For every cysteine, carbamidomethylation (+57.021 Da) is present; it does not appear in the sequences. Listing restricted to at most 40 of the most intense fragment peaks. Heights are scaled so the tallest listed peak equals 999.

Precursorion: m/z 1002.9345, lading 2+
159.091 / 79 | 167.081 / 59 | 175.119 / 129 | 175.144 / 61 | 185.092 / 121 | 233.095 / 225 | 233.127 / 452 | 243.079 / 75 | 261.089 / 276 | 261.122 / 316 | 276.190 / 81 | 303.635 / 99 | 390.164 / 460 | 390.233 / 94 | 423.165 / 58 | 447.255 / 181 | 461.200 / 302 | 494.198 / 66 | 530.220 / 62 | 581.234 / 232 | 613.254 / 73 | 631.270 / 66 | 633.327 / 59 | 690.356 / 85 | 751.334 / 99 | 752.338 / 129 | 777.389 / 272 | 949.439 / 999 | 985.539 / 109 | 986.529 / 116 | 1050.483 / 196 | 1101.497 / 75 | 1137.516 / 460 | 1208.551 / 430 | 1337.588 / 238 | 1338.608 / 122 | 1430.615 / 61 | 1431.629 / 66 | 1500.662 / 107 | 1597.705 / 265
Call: not identified
Precursor neutral mass: 2003.854 Da

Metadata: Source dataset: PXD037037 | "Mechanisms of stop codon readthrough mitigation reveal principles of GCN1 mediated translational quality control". Species listed for the study: Caenorhabditis elegans and Homo sapiens. Digested with trypsin. Setup: Q Exactive HF, HCD.